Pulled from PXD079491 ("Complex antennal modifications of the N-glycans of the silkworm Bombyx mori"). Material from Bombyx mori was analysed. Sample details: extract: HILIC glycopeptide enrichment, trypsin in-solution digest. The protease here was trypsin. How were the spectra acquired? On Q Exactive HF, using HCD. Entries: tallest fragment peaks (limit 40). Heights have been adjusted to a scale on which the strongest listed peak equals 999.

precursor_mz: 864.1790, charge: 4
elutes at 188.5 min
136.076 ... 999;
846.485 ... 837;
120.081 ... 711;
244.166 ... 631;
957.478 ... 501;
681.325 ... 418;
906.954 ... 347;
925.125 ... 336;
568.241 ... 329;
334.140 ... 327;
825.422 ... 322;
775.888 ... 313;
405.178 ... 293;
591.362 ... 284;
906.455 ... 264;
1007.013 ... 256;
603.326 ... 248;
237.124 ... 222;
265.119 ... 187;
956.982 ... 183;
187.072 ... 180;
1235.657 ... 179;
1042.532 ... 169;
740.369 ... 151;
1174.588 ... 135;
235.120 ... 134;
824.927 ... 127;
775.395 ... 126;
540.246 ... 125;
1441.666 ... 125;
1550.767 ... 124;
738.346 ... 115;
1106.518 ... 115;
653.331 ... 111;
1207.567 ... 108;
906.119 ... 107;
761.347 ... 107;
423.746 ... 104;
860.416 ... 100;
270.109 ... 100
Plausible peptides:
- GEFAYIGPDGVTYAVTYVAN[Deamidated]EGGFQPSAPHIPK - fairly high, 95%
PTMs: deamidation on N20
Chemical formula: C160H229N37O49
Theoretical neutral mass: 3452.6565 Da
Mass error: +8.8 ppm
Bond coverage: 19 of 32
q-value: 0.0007
Observed mass: 3452.687 Da
Order not fixed by the main ion series: G1-E2, P8-V11, N20-E21, G22-Q25, P26-A28, P29-I31, P32-K33
Fragment assignments: 244.166 [y2] | 591.362 [y5] | 846.485 [y8] | 423.746 [y8 2+] | 1235.657 [y12] | 740.369 [y14 2+] | 1550.767 [y15] | 775.888 [y15 2+] | 825.422 [y16 2+] | 906.954 [y17 2+] | 957.478 [y18 2+] | 1007.013 [y19 2+] | 1042.532 [y20 2+] | 1174.588 [y22 2+] | 906.119 [y26 3+] | 925.125 [y27 3+] | 187.072 [b2] | 334.140 [b3] | 405.178 [b4] | 568.241 [b5] | 681.325 [b6] | 738.346 [b7] | 1106.518 [b11] | 1207.567 [b12] | 1441.666 [b14] | 540.246 [a5] | 653.331 [a6] | 235.120 [int. PH] | 237.124 [int. TY-CO] | 265.119 [int. TY] | 270.109 [int. GPD] | 603.326 [int. PSAPHI] | 120.081 [imm(F)] | 136.076 [imm(Y)] | 906.455 [y26 3+ isotope]